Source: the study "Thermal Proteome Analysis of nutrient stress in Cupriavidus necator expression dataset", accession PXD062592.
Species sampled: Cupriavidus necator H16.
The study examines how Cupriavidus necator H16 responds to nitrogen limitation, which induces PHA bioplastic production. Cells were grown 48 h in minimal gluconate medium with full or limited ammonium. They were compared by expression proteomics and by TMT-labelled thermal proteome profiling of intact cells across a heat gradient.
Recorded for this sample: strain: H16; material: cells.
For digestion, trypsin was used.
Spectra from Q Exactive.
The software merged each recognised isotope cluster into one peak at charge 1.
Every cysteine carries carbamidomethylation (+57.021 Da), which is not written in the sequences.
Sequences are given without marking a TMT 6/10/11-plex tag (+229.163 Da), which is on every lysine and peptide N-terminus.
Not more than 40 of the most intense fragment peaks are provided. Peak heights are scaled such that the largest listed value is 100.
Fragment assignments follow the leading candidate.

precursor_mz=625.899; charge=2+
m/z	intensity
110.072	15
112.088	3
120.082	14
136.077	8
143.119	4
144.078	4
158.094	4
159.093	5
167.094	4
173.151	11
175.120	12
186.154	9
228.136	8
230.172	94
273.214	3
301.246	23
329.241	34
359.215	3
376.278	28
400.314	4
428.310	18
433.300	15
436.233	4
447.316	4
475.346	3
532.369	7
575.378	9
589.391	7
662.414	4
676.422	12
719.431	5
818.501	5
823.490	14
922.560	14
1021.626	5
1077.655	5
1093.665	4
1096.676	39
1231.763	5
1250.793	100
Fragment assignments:
376.278: y1 +K
433.300: y2 +G
532.369: y3 +V
589.391: y4 +G
676.422: y5 +S
823.490: y6 +F
922.560: y7 +V
329.241: b1 +V
428.310: b2 +V
575.378: b3 +F
662.414: b4 +S
719.431: b5 +G
818.501: b6 +V
301.246: a1
400.314: a2
1250.793: parent
120.082: imm(F)
230.172: cleaved tag
Match: VVFSGVGK
Certainty: secure, 99%
PTMs: only the fixed ones
Elemental formula: C53[13C]8H101N11[15N]2O14
Monoisotopic mass: 1249.7800 Da
Bonds covered: 7 of 7
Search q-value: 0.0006
From protein: Diaminopimelate decarboxylase (lysA2, Q0K660)
Neutral mass: 1249.783 Da